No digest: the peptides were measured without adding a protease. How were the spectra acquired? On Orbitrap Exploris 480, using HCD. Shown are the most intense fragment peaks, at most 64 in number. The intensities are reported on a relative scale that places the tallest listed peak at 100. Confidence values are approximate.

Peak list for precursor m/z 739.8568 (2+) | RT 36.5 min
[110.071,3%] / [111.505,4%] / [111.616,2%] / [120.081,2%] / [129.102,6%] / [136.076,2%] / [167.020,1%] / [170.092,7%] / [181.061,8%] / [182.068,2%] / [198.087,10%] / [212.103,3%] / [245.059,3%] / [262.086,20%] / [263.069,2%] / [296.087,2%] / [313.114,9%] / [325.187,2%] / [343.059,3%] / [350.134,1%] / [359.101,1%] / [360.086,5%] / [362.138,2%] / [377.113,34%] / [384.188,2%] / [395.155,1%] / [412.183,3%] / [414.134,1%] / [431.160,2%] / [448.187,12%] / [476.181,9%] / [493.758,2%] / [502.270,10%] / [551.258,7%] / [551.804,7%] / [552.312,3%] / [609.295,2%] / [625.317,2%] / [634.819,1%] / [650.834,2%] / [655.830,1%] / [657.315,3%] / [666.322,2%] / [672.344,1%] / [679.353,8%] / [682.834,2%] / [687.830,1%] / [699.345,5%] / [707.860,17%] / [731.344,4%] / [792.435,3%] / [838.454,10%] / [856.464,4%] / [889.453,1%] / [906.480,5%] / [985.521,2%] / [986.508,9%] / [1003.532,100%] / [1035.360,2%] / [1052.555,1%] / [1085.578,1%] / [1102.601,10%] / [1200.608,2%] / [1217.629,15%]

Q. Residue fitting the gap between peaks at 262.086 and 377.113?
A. The peaks are 115.027 apart, matching aspartate (D) with residue mass 115.027.

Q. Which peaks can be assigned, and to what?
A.
y3 +NDF	395.155
y4 +R	551.258
y5 +K	679.353
y6 +I	792.435
y7 +N	906.480
y8 +P	1003.532
y8^2+	502.270
y9 +V	1102.601
y9^2+	551.804
y10 +D	1217.629
y11^2+ +M[Oxidation]	682.834
b2 +NM[Oxidation]	262.086
b3 +D	377.113
b4 +V	476.181
b11^2+	657.315
y7-17	889.453
y8-18	985.521
y8-17	986.508
y8-17^2+	493.758
y9-17	1085.578
y10-17	1200.608
y11-64^2+	650.834
b2-64	198.087
b2-17	245.059
b3-64	313.114
b3-18	359.101
b3-17	360.086
b4-64	412.183
a4	448.187
precursor-64^2+	707.860
precursor-17^2+	731.344
int PN	212.103
int M[Oxidation]D	263.069
int PNI	325.187
int M[Oxidation]DV	362.138
Imm-F	120.081

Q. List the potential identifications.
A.
* NM[Oxidation]DVPNIKRNDF [99%]

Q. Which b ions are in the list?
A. b2, b3, b4 and b11.

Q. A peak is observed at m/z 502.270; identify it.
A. m/z 502.270 is labelled y8^2+, which refers to the last 8 residues (PNIKRNDF), charge 2+.